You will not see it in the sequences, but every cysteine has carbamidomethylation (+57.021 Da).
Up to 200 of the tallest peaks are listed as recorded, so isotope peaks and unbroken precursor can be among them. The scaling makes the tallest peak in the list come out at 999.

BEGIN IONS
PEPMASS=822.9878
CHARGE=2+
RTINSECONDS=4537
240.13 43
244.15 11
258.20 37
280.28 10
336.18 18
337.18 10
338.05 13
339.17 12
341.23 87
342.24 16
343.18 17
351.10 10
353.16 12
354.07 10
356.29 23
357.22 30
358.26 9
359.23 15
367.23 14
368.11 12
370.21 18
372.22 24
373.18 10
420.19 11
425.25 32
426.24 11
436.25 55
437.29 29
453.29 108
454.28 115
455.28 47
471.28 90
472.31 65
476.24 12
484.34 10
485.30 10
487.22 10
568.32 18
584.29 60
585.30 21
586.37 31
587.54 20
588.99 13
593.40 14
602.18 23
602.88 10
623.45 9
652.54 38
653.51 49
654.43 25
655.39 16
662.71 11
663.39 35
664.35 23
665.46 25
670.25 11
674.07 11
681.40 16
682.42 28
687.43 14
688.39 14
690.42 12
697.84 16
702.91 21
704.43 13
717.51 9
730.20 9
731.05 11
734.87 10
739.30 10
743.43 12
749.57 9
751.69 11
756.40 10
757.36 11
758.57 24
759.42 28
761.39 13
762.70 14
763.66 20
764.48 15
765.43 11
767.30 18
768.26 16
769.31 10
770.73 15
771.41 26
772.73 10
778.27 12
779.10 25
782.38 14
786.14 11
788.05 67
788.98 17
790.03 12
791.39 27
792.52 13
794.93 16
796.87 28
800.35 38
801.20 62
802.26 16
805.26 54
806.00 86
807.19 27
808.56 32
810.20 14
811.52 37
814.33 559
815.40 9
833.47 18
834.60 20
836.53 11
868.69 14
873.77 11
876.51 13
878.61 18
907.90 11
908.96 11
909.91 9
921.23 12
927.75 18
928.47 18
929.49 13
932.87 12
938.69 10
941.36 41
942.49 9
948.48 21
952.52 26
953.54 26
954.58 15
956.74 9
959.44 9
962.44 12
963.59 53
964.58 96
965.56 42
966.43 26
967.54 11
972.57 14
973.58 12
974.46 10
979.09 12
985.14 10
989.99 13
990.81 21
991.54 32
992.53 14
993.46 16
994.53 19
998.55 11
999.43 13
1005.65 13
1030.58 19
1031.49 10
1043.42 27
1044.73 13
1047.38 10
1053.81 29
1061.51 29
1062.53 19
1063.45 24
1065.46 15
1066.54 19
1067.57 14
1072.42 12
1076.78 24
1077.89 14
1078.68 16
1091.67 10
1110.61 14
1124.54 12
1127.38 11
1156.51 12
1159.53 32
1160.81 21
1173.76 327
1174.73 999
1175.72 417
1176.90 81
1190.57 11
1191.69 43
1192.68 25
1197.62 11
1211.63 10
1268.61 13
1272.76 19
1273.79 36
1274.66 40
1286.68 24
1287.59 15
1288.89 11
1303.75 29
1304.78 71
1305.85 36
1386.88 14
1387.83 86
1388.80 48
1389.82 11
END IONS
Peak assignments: 341.23 = y3+ +PPK, 1076.78 = y10+, 1173.76 = y11+ +P, 1387.83 = y13+ +N[Deamidated]V, 758.57 = y14++ +K, 258.20 = b2+ +Q[Deamidated]K, 682.42 = b6+, 991.54 = b9+ +PVI, 1191.69 = b11+ +AE, 1304.78 = b12+ +L, 240.13 = b2-H2O+, 356.29 = b3-NH3+, 665.46 = b6-NH3+, 1174.73 = b11-NH3+, 1286.68 = b12-H2O+, 454.28 = y4+ or b4-H2O+, 814.33 = parent-H2O++, 992.53 = b9+ iso1, 1077.89 = y10+ iso1, 1175.72 = b11-NH3+ iso1, 1192.68 = b11+ iso1, 1287.59 = b12-H2O+ iso1, 1305.85 = b12+ iso1, 1388.80 = y13+ iso1
Potential peptides: {"Q[Deamidated]KN[Deamidated]VPLPVIAELPPK": "65%", "QKN[Deamidated]VPLPVIAELPPK isolated at M+1": "15%"}
The extra dalton could be deamidation or an isotope peak.

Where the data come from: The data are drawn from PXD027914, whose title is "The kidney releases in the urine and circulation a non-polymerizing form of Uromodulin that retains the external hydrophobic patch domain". The origin of the sample is Homo sapiens. Recorded for this sample: method: Orbitrap Fusion Lumos, trypsin digest, CID. Digestion of the proteins employed trypsin. Fragmentation = CID. Fragment masses are of low resolution, good to about 0.5 m/z.